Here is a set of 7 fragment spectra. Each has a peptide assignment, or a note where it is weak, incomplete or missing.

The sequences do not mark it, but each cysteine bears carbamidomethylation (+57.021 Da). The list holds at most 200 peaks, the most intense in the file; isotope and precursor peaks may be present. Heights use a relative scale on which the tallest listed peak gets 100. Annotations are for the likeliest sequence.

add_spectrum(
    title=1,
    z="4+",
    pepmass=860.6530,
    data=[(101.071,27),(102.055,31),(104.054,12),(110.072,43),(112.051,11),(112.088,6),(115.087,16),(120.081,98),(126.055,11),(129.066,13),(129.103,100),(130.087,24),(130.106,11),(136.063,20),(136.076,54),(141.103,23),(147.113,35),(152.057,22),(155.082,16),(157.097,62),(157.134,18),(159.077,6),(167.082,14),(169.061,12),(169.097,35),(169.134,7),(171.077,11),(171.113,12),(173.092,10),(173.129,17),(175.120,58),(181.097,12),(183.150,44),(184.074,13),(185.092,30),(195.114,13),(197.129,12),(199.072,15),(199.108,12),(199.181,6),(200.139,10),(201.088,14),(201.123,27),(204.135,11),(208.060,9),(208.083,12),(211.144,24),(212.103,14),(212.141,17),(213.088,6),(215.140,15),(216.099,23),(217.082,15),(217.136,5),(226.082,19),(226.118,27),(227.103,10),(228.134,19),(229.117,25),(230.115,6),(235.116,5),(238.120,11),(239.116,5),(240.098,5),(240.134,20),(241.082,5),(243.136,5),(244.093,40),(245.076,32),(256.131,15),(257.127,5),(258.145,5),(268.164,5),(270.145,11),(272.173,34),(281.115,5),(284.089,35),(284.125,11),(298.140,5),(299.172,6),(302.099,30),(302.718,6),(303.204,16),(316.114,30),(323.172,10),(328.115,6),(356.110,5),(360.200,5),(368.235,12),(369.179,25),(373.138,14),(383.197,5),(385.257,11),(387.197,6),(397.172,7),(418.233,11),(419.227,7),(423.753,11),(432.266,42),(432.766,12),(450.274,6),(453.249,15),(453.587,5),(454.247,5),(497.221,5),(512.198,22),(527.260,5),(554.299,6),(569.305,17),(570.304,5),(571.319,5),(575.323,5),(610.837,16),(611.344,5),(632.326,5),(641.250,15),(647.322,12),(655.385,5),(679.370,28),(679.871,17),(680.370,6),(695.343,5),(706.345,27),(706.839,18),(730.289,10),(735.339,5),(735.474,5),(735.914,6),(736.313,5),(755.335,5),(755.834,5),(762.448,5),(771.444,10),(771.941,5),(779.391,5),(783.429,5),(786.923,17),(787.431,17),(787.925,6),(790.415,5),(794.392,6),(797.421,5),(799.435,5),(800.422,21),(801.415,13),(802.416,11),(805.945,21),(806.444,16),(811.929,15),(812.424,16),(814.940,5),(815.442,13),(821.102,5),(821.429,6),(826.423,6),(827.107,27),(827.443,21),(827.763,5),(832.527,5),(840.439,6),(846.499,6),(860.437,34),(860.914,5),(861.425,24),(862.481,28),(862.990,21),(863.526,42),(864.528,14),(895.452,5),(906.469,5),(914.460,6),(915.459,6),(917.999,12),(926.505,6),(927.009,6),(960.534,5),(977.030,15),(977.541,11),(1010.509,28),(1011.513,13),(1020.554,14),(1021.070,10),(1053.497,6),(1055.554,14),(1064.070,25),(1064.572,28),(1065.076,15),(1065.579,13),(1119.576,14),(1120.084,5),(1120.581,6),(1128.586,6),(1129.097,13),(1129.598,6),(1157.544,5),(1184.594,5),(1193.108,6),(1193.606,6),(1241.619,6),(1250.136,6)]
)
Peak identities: y1 +R (175.120) | y3 +PL (385.257) | y6 +PPR (735.474) | y6²⁺ (368.235) | y7 +Q (863.526) | y7²⁺ (432.266) | y9²⁺ +ED (554.299) | y10²⁺ +L (610.837) | y11²⁺ +H (679.370) | y11³⁺ (453.249) | y12²⁺ +I (735.914) | y13²⁺ +A (771.444) | b3 +EGD (302.099) | b7 (730.289) | y7-NH3 (846.499) | y7-NH3²⁺ (423.753) | y8-H2O (960.534) | y14-H3PO4²⁺ (805.945) | y15-H3PO4²⁺ (862.481) | y16-H3PO4²⁺ (926.505) | y17-H3PO4²⁺ (977.030) | y18-H3PO4²⁺ (1020.554) | y19-H3PO4²⁺ (1064.070) | y20-H3PO4²⁺ (1128.586) | y21-H3PO4²⁺ (1193.108) | y22-H3PO4²⁺ (1250.136) | b2-H2O (169.061) | b3-H2O (284.089) | b4-H2O (397.172) | b5-H2O (512.198) | b6-H2O (641.250) | a1 (102.055) | a2 (159.077) | internal AIN (299.172) | internal DEA (316.114) | internal QPP (323.172) | internal NEE (373.138) | imm. Q (101.071) | imm. H (110.072) | imm. R-NH3 (112.088) | y7²⁺+i (432.766) | y11³⁺+i (453.587) | y10²⁺+i (611.344) | y11²⁺+i (679.871) | y11²⁺+2i (680.370) | y13²⁺+i (771.941) | y14-H3PO4²⁺+i (806.444) | y15-H3PO4²⁺+i (862.990) | y7+i (864.528) | y16-H3PO4²⁺+i (927.009) | y19-H3PO4²⁺+i (1064.572) | y19-H3PO4²⁺+2i (1065.076) | y19-H3PO4²⁺+3i (1065.579) | y20-H3PO4²⁺+i (1129.097) | y20-H3PO4²⁺+2i (1129.598) | y21-H3PO4²⁺+i (1193.606)
Shortlist:
1. EGDLDEAINEESSTQLS(+79.97)AIHLEDQPPRPLR (0.90)
Share of listed intensity explained: 30%
Source protein: Midasin (NCU06468, Q7RYV1)
Taxon: Neurospora crassa
Order taken from the database: E1-D3, L4-A7, I8-S17, E22-D23, P25-R27, P28-L29

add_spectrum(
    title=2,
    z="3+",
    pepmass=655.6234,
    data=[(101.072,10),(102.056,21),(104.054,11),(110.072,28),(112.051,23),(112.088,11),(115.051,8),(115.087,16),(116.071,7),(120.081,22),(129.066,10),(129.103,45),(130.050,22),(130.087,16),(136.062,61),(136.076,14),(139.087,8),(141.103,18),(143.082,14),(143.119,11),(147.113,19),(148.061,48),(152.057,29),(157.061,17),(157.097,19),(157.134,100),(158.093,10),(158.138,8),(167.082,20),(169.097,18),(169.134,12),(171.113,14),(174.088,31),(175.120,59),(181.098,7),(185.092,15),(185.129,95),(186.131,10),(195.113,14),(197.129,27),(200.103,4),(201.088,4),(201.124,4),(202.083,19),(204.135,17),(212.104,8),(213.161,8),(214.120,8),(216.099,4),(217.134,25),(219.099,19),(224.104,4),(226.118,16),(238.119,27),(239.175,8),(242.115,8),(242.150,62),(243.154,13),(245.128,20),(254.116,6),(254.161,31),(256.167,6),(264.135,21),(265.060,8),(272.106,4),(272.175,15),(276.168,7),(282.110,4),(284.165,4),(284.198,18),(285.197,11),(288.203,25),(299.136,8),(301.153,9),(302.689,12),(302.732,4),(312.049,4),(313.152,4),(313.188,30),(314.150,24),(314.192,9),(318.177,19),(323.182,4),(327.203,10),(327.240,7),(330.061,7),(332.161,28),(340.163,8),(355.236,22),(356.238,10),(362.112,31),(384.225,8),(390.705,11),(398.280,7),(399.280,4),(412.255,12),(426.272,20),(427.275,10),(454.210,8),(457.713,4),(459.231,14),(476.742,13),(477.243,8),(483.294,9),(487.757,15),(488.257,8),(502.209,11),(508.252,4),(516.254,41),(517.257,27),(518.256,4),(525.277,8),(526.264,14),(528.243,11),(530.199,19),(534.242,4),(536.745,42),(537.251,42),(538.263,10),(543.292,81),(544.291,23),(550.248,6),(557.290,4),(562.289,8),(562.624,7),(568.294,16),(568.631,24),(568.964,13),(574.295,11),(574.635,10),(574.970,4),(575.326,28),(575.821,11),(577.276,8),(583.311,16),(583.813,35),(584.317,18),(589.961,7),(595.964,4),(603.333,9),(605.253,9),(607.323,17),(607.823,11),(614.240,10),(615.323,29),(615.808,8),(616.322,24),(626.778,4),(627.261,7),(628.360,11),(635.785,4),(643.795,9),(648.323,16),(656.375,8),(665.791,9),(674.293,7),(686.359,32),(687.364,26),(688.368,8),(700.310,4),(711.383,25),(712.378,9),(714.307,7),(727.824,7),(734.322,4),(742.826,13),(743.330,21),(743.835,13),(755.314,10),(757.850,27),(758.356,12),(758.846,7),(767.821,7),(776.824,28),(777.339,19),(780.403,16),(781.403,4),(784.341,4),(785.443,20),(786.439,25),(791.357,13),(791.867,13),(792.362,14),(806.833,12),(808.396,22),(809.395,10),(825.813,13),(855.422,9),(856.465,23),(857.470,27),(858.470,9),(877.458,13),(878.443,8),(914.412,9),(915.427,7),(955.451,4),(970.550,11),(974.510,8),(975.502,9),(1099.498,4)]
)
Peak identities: y1 +K (147.113) | y2 +G (204.135) | y3 +N (318.177) | y5 +PQ (543.292) | y7 +PA (711.383) | y10²⁺ +PPS(+79.97) (536.745) | b2 +NS (202.083) | b3 +P (299.136) | y1-H2O (129.103) | y1-NH3 (130.087) | y3-NH3 (301.153) | y5-NH3 (526.264) | y8-H3PO4 (780.403) | y8-H3PO4²⁺ (390.705) | y9-H3PO4 (877.458) | y10-H3PO4 (974.510) | y10-H3PO4²⁺ (487.757) | y10-NH3²⁺ (528.243) | b3-NH3 (282.110) | a2 (174.088) | imm. Q (101.072) | imm. M (104.054) | imm. F (120.081) | y10-H3PO4²⁺+i (488.257) | y10²⁺+i (537.251) | y5+i (544.291) | y8-H3PO4+i (781.403)
Shortlist:
1. NSPFSMASAPPS(+79.97)PAPQNGK (0.99)
Share of listed intensity explained: 17%
Source protein: tRNA-specific adenosine deaminase (NCU01888, V5IQN6)
Taxon: Neurospora crassa
Order taken from the database: N1-S2, F4-A9, P10-S12, P13-A14, P15-Q16

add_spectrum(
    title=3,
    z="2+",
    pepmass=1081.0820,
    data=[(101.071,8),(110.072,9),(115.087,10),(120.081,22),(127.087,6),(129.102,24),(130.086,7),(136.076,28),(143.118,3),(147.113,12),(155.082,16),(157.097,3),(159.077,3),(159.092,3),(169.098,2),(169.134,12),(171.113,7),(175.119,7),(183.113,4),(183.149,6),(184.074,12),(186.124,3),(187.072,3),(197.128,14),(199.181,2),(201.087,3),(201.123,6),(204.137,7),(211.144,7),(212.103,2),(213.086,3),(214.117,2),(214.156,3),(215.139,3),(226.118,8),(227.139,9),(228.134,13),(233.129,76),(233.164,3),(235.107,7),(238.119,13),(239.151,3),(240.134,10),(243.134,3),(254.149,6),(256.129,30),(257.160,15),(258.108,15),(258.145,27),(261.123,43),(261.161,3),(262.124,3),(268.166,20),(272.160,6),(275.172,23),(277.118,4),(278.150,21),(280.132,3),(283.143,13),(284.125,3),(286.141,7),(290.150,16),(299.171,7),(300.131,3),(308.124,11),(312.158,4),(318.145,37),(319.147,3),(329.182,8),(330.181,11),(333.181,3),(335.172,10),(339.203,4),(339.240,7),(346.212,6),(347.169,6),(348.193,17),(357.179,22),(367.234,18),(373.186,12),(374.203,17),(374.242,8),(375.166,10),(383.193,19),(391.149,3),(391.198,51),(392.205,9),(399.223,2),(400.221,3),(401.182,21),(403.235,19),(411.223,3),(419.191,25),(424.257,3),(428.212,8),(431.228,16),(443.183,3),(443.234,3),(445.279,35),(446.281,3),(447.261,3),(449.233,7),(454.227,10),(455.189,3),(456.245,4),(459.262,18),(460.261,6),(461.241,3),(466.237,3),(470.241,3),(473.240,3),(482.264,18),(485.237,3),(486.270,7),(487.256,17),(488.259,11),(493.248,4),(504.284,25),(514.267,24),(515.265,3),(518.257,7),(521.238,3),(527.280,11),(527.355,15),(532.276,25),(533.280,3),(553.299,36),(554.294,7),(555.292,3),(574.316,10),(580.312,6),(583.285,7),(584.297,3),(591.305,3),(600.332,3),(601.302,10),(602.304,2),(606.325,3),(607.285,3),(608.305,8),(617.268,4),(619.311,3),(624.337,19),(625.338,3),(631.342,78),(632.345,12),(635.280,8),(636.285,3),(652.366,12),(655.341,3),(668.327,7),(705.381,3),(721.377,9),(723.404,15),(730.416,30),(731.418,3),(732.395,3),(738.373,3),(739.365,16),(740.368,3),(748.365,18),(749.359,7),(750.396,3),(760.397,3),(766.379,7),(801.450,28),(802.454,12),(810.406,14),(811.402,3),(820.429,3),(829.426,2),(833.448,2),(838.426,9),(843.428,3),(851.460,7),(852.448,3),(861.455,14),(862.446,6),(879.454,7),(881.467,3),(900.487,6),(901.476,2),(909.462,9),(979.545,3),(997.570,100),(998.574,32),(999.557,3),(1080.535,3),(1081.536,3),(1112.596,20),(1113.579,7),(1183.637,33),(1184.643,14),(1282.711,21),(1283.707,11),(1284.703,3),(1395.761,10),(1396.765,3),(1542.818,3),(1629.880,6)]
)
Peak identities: y1 +K (147.113) | y2 +Q (275.172) | y3 +V (374.242) | y4 +A (445.279) | y5 +E (574.316) | y6 +G (631.342) | y7 +V (730.416) | y8 +A (801.450) | y10 +PV (997.570) | y11 +D (1112.596) | y12 +A (1183.637) | y13 +V (1282.711) | y16 +SFL (1629.880) | b2 +TG (159.077) | b3 +P (256.129) | b4 +Y (419.191) | b5 +L (532.276) | b6 +S (619.311) | b7 +F (766.379) | b8 +L (879.454) | y1-H2O (129.102) | y1-NH3 (130.086) | y2-H2O (257.160) | y2-NH3 (258.145) | y10-H2O (979.545) | b3-H2O (238.119) | b4-H2O (401.182) | b5-H2O (514.267) | b6-H2O (601.302) | b7-H2O (748.365) | b8-H2O (861.455) | a3 (228.134) | a4 (391.198) | a5 (504.284) | internal GP-CO (127.087) | internal VA-CO (143.118) | internal GP (155.082) | internal VG (157.097) | internal PV-CO (169.134) | internal VA (171.113) | internal LS-H2O (183.113) | internal AD (187.072) | internal PV (197.128) | internal EA (201.087) | internal LS (201.123) | internal DP (213.086) | internal PY-CO (233.129) | internal FL-CO (233.164) | internal SF (235.107) | internal GEA (258.108) | internal PY (261.123) | internal FL (261.161) | internal PVA (268.166) | internal ADP (284.125) | internal VAD (286.141) | internal AVQ (299.171) | internal DPV (312.158) | internal GPY (318.145) | internal LSF-H2O (330.181) | internal LSF (348.193) | internal AVGE (357.179) | internal PVAV (367.234) | internal VADP (383.193) | internal LVAD (399.223) | internal PVAVG (424.257) | internal EAVQ (428.212) | internal GPYL (431.228) | internal SFLV (447.261) | internal PYLS (461.241) | internal PVAVGE (553.299) | internal PYLSF (608.305) | imm. Q (101.071) | imm. F (120.081) | imm. Y (136.076) | internal PY+i (262.124) | internal GPY+i (319.147) | a4+i (392.205) | y4+i (446.281) | b5+i (533.280) | b6-H2O+i (602.304) | y6+i (632.345) | y7+i (731.418) | y8+i (802.454) | y10+i (998.574) | y12+i (1184.643) | y13+i (1283.707) | y13+2i (1284.703)
Shortlist:
1. TGPYLSFLVADPVAVGEAVQK (0.99)
Share of listed intensity explained: 66%
Source protein: Elongation factor 3 (NCU09903, Q7S0E4)
Taxon: Neurospora crassa
Order taken from the database: T1-G2, P12-V13

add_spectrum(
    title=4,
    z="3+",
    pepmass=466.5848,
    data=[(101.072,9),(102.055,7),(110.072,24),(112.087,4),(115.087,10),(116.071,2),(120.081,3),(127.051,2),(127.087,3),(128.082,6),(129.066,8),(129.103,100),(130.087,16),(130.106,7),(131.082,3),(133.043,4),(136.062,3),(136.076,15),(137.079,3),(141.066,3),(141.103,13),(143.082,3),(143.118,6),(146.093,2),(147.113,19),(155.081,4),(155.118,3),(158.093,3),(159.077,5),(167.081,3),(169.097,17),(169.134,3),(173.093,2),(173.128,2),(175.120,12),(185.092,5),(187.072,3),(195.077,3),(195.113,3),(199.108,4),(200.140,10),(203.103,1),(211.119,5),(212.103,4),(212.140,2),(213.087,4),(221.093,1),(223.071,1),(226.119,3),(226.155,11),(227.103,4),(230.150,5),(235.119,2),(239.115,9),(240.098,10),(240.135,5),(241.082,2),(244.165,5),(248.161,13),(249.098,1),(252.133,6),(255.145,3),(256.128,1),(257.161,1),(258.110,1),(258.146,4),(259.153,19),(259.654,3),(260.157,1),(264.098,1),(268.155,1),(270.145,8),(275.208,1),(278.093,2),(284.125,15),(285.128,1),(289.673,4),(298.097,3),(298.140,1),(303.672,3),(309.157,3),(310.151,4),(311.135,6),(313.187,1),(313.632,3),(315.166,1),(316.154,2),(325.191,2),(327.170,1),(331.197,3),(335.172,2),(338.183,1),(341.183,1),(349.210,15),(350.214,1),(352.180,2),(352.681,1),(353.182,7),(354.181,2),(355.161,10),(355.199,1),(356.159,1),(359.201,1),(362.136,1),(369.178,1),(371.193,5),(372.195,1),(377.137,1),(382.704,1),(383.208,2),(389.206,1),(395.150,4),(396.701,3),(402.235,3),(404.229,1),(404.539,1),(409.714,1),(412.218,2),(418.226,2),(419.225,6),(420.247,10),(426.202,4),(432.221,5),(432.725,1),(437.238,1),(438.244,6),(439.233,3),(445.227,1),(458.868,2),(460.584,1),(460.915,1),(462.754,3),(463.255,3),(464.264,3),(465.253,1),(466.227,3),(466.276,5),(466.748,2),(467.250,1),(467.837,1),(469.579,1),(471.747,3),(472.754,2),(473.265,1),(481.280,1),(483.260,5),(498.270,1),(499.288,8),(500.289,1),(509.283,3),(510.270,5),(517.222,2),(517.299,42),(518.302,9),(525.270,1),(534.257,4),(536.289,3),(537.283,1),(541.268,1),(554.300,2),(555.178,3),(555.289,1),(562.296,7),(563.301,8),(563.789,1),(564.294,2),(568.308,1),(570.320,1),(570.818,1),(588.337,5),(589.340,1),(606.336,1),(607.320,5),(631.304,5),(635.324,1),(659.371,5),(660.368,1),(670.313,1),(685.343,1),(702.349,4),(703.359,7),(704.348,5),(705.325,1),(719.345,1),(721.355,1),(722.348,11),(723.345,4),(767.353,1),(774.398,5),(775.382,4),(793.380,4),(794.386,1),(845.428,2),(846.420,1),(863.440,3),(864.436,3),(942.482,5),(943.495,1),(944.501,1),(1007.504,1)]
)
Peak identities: y1 +K (147.113) | y2 +T (248.161) | y3 +T (349.210) | y4 +A (420.247) | y5 +P (517.299) | y5²⁺ (259.153) | y6 +A (588.337) | y7 +A (659.371) | y8 +D (774.398) | y9 +A (845.428) | y10 +P (942.482) | y10²⁺ (471.747) | b11²⁺ (525.270) | y1-H2O (129.103) | y1-NH3 (130.087) | y2-H2O (230.150) | y2-NH3²⁺ (116.071) | y3-H2O (331.197) | y4-H2O (402.235) | y5-H2O (499.288) | y6-H2O (570.320) | b2-H2O (239.115) | b2-NH3 (240.098) | b3-H2O (310.151) | b3-NH3 (311.135) | b4-H2O (438.244) | b4-NH3 (439.233) | b5-NH3 (536.289) | b5-H2O²⁺ (268.155) | b6-H2O (606.336) | b6-NH3 (607.320) | b6-H2O²⁺ (303.672) | b7-H2O (721.355) | b7-NH3 (722.348) | b8-NH3 (793.380) | b8-H2O²⁺ (396.701) | b9-H2O (863.440) | b9-NH3 (864.436) | b9-H2O²⁺ (432.221) | a1 (101.072) | parent-H2O³⁺ (460.584) | parent-NH3³⁺ (460.915) | internal AAP (240.135) | internal PAT-H2O (252.133) | internal ADA (258.110) | internal PAT (270.145) | internal PAD (284.125) | internal APAT (341.183) | internal PADA (355.161) | internal PATT (371.193) | internal KPAD (412.218) | internal PADAA (426.202) | y1-H2O+i (130.106) | y5²⁺+i (259.654) | y5²⁺+2i (260.157) | internal PAD+i (285.128) | y3+i (350.214) | internal PATT+i (372.195) | b9-H2O²⁺+i (432.725) | y5-H2O+i (500.289) | y5+i (518.302) | y6+i (589.340) | b7-NH3+i (723.345) | b8-NH3+i (794.386)
Shortlist:
1. QQAKPADAAPATTK (0.99)
Share of listed intensity explained: 51%
Source protein: SAP domain-containing protein (NCU11259, A7UWA9)
Taxon: Neurospora crassa
Order taken from the database: Q1-K4

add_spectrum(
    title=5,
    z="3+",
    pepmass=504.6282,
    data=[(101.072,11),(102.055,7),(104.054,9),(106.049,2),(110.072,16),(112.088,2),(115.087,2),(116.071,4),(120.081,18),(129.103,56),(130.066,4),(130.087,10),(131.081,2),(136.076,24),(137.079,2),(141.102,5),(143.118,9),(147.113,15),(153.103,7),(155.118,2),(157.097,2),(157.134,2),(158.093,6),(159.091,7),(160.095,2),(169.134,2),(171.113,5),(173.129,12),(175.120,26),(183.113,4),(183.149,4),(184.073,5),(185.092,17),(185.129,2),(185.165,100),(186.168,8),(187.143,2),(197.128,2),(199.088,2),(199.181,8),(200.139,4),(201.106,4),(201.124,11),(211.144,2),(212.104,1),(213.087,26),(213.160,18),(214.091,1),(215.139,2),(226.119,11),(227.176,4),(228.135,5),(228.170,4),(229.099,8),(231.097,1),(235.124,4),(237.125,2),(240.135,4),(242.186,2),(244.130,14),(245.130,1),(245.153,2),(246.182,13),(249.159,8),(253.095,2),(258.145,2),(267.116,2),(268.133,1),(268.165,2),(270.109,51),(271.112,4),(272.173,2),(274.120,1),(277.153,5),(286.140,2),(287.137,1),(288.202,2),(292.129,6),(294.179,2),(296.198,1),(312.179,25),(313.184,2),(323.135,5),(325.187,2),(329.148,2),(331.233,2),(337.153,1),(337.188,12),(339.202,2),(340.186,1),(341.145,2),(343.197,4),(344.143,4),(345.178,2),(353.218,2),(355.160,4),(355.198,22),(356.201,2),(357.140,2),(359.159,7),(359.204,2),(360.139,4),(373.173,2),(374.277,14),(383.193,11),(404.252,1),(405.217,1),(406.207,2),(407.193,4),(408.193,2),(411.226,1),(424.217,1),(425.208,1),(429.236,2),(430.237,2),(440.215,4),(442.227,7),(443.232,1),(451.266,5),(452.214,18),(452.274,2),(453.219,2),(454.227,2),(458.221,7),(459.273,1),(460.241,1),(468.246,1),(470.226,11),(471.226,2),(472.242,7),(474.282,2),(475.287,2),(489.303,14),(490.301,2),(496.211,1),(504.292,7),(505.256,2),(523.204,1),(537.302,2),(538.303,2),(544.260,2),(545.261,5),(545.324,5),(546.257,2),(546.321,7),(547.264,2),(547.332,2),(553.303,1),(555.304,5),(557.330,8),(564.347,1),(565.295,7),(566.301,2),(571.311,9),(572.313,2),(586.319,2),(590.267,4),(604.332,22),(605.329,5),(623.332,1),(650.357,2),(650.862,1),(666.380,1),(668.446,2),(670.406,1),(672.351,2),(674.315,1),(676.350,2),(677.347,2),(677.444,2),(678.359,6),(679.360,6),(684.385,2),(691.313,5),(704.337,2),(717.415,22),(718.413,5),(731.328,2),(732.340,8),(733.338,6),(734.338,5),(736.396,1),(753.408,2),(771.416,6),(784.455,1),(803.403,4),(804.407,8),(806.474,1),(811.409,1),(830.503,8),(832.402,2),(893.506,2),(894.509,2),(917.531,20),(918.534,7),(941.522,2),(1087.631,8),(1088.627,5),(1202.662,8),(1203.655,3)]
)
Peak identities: y1 +K (147.113) | y2 +V (246.182) | y3 +K (374.277) | y4 +D (489.303) | y4²⁺ (245.153) | y5 +D (604.332) | y6 +L (717.415) | y7 +I (830.503) | y8 +S (917.531) | y8²⁺ (459.273) | y10 +GL (1087.631) | y11 +D (1202.662) | y12²⁺ +P (650.357) | b2 +LV (213.160) | y1-H2O (129.103) | y1-NH3 (130.087) | y2-H2O (228.170) | y5-H2O (586.319) | a2 (185.165) | internal GLS-H2O (240.135) | internal GLS (258.145) | internal PDG (270.109) | internal DGL (286.140) | internal DKV (343.197) | internal LDD (344.143) | internal DDK (359.159) | internal DGLS (373.173) | internal PDGL (383.193) | internal SILD (429.236) | internal PDGLS (470.226) | internal LDDK (472.242) | a2+i (186.168) | internal PDG+i (271.112) | internal PDGLS+i (471.226) | y12²⁺+i (650.862) | y6+i (718.413) | y8+i (918.534) | y10+i (1088.627) | y11+i (1203.655)
Shortlist:
1. LVPDGLSILDDKVK (0.99)
Share of listed intensity explained: 40%
Source protein: Glycogen debranching enzyme (NCU00743, Q7SED5)
Taxon: Neurospora crassa
Order taken from the database: L1-V2, G5-L6

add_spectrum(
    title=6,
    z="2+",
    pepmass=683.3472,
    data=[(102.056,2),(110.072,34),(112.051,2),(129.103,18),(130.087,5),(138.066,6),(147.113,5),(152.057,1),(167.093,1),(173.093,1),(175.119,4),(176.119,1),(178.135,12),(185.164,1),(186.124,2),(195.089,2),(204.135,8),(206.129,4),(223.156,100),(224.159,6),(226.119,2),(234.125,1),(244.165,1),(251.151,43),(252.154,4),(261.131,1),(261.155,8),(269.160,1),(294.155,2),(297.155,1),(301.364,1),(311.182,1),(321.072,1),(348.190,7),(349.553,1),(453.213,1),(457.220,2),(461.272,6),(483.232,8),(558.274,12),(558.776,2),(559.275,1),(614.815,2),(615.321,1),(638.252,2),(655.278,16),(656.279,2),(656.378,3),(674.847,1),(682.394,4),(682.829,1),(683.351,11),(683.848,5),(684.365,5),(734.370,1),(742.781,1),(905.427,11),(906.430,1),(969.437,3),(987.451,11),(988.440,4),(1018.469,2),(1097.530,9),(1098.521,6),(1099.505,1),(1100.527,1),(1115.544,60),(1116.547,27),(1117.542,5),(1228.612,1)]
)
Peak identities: y1 +K (147.113) | y2 +G (204.135) | y3 +G (261.155) | y4 +S (348.190) | y5 +I (461.272) | y12 (1115.544) | y12²⁺ (558.274) | y13 +I (1228.612) | y13²⁺ (614.815) | b2 +HI (251.151) | b9 (905.427) | b9²⁺ (453.213) | y1-H2O (129.103) | y1-NH3 (130.087) | y2-H2O (186.124) | y12-H2O (1097.530) | a2 (223.156) | parent-NH3²⁺ (674.847) | parent²⁺ (683.351) | internal PGR (311.182) | internal PGRGD (483.232) | imm. H (110.072) | a2+i (224.159) | b2+i (252.154) | y12²⁺+i (558.776) | y12²⁺+2i (559.275) | y13²⁺+i (615.321) | parent²⁺+i (683.848) | b9+i (906.430) | y12+i (1116.547) | y12+2i (1117.542)
Shortlist:
1. HIPGRGDGDISGGK (0.99)
Share of listed intensity explained: 78%
Source protein: Eukaryotic translation initiation factor 4E (NCU02076, Q7SEY8)
Taxon: Neurospora crassa
Order taken from the database: P3-D9

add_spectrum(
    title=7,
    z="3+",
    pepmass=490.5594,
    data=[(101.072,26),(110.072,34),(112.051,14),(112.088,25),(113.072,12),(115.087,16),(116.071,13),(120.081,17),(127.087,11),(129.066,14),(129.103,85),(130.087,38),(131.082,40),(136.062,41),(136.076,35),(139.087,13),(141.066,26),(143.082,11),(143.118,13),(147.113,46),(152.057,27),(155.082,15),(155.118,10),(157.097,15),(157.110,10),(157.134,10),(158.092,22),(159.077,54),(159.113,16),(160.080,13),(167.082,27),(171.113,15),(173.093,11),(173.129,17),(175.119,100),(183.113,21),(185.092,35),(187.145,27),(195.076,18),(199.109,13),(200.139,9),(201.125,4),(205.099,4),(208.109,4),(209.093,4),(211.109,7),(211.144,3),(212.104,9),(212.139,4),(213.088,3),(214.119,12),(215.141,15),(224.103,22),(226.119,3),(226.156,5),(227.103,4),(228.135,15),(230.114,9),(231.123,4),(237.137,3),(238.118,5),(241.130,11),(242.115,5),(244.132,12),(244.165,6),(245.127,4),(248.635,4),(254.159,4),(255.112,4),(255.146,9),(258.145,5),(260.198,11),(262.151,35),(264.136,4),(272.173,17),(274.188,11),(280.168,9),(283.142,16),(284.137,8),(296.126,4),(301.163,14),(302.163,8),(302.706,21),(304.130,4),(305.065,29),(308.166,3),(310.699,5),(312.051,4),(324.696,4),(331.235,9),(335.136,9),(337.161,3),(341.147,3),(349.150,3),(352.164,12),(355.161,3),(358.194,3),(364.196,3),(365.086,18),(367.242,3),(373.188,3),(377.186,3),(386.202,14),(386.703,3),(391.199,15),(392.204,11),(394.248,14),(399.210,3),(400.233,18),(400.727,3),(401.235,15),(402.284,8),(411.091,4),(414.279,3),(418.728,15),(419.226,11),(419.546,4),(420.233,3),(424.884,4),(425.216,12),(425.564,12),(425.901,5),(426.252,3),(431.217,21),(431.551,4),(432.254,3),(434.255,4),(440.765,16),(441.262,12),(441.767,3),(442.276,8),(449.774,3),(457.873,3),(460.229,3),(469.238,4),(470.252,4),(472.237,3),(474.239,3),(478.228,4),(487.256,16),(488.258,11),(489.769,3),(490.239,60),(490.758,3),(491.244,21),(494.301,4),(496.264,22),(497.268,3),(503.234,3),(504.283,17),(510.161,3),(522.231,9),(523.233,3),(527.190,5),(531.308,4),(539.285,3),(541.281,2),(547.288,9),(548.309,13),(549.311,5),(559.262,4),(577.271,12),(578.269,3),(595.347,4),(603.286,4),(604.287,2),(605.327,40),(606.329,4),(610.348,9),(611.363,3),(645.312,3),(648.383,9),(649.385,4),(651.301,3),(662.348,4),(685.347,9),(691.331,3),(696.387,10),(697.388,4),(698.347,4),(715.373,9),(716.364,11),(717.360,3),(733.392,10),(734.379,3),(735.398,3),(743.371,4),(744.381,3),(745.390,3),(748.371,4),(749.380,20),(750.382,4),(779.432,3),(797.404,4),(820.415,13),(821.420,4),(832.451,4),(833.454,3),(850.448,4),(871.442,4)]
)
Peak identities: y1 +R (175.119) | y2 +S (262.151) | y3 +E (391.199) | y4 +L (504.283) | y5 +T (605.327) | y6 +Q (733.392) | y7 +V (832.451) | b5 (510.161) | y1-H2O (157.110) | y1-NH3 (158.092) | y2-NH3 (245.127) | y3-H2O (373.188) | y4-NH3 (487.256) | y4-NH3²⁺ (244.132) | y6-H2O (715.373) | y6-NH3 (716.364) | y6-H2O²⁺ (358.194) | b4-H3PO4 (355.161) | imm. Q (101.072) | imm. R-NH3 (112.088) | y4-NH3+i (488.258) | y5+i (606.329) | y7+i (833.454)
Shortlist:
1. TSS(+79.97)PGQVQTLESR (0.65)
2. TS(+79.97)SPGQVQTLESR (0.25)
3. T(+79.97)SSPGQVQTLESR (0.05)
Source protein: PhoD-like phosphatase domain-containing protein (NCU03220, V5IQP6)
Taxon: Neurospora crassa

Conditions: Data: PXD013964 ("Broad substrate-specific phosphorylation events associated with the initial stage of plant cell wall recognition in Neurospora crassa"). The sample is from Neurospora crassa. The peptides come from proteins digested with trypsin. Instrument | Q Exactive.